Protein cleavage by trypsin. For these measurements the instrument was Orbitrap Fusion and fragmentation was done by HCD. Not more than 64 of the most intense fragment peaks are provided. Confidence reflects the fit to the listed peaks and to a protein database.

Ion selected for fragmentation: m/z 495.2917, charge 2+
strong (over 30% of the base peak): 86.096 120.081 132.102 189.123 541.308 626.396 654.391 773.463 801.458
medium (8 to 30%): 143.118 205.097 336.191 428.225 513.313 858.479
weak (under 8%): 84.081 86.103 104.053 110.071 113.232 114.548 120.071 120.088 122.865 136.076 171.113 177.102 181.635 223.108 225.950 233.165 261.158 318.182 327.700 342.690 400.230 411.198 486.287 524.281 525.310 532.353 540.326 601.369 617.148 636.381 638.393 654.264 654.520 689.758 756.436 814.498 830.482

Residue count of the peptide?
Number of residues: 9.

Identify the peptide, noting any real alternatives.
RAAEILFGL
Match probability: 99%

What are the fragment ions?
132.102 is y1 +L, 189.123 is y2 +G, 336.191 is y3 +F, 428.225 is b4, 541.308 is b5 +I, 654.391 is b6 +L, 327.700 is b6(2+), 801.458 is b7 +F, 858.479 is b8 +G, 171.113 is y2-H2O, 318.182 is y3-H2O, 411.198 is b4-NH3, 524.281 is b5-NH3, 636.381 is b6-H2O, 400.230 is a4, 513.313 is a5, 626.396 is a6, 773.463 is a7, 830.482 is a8, 486.287 is precursor-H2O(2+), 177.102 is int FG-CO, 205.097 is int FG, 233.165 is int LF-CO, 261.158 is int LF, 86.096 is L/I immonium, 120.081 is F immonium

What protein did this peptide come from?
ABC transporter F family member 1 (ABCF1, Q9FJH6), residues 191 to 199.

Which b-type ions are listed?
b4, b5, b6, b7 and b8.